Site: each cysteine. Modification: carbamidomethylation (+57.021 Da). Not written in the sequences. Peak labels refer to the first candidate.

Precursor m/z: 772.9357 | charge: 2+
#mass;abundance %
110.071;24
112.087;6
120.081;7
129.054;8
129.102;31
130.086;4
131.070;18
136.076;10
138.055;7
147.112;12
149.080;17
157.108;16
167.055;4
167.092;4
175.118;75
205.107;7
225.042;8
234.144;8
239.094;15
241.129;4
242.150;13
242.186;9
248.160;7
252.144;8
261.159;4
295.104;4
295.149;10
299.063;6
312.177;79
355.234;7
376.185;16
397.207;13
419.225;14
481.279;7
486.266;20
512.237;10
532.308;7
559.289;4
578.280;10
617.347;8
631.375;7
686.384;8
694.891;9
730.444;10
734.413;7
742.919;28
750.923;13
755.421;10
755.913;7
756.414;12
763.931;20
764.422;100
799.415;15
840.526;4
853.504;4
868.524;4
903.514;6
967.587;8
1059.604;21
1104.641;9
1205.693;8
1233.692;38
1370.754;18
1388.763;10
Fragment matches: [(175.118, "y1"), (312.177, "y2"), (578.280, "y4"), (903.514, "y7"), (1059.604, "y9"), (1388.763, "y12"), (694.891, "y12(2+)"), (486.266, "b4"), (868.524, "b8"), (967.587, "b9"), (1104.641, "b10"), (1233.692, "b11"), (617.347, "b11(2+)"), (1370.754, "b12"), (157.108, "y1-H2O"), (295.149, "y2-NH3"), (241.129, "b2-NH3"), (840.526, "a8"), (1205.693, "a11"), (763.931, "precursor-H2O(2+)"), (764.422, "precursor-NH3(2+)"), (110.071, "Imm-H"), (112.087, "Imm-R-NH3")]
Peptide call: RTVEGVLIVHEHR, very high, 99%
Modified residues: none
Formula: C67H113N23O19
Theoretical neutral mass: 1543.8583 Da
From protein: Cleavage and polyadenylation specificity factor subunit 5 (NUDT21, O43809)
Protein positions: 78-90
Protein's organism: Homo sapiens
Neutral mass: 1543.857 Da
Order not fixed by the main ion series: T2-E4, G5-V6

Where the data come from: The sample comes from Homo sapiens. Sample conditions: run type: fraction series; strain: MHCC97H; material: cells; health: hepatocellular carcinoma; method: Q Exactive, data-dependent LC-MS/MS. Tandem mass spectra were obtained by HCD.